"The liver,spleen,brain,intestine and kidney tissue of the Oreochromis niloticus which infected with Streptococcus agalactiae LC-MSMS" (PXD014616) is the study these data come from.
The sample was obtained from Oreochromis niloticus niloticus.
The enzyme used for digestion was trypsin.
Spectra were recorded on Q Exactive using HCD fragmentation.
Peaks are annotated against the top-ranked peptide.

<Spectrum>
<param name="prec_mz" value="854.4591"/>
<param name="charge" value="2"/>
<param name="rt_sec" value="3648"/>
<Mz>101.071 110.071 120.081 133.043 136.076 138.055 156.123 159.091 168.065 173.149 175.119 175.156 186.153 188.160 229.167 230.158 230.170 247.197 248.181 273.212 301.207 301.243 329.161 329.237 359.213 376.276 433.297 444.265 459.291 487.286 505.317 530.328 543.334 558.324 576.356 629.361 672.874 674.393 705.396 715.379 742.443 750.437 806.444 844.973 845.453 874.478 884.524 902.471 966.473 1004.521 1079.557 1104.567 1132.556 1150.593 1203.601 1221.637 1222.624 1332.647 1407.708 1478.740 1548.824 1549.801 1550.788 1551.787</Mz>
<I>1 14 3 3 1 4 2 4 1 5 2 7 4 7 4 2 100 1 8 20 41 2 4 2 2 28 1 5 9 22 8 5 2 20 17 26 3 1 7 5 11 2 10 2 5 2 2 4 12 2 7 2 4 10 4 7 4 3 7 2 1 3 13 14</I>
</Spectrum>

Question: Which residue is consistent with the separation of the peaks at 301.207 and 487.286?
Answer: Delta = 186.079; match: tryptophan (W) (residue mass 186.079).

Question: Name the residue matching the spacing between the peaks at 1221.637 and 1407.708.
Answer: The gap amounts to 186.071; the matching residue is tryptophan (W) at residue mass 186.079.

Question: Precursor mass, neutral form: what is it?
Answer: 1706.904 Da, calculated as (m/z − 1.00728) × 2.

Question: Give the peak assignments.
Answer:
* 133.04 = imm. C(cam)
* 159.09 = imm. W
* 230.17 = tag ion
* 273.21 = a1
* 301.21 = b1
* 329.16 = int. WAA
* 376.28 = y1
* 459.29 = a2
* 487.29 = b2
* 505.32 = y2
* 530.33 = a3
* 558.32 = b3
* 576.36 = y3
* 629.36 = b4
* 705.40 = y4
* 742.44 = b5
* 806.44 = y5
* 845.45 = precursor-18^2
* 874.48 = a6
* 902.47 = b6
* 966.47 = y6
* 1079.56 = y7
* 1104.57 = a8
* 1132.56 = b8
* 1150.59 = y8
* 1203.60 = b9
* 1221.64 = y9
* 1332.65 = b10
* 1407.71 = y10

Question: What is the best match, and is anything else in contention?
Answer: [TMT6plex]-AWAALC[Carbamidomethyl]TEAEK[TMT6plex] [99%]

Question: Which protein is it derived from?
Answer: Protein kinase C and casein kinase substrate in neurons 2 (PACSIN2, I3JZP6), residues 81 to 91.

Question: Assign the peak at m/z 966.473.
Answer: m/z 966.473, ion y6, the last 6 residues (CTEAEK), charge 1+.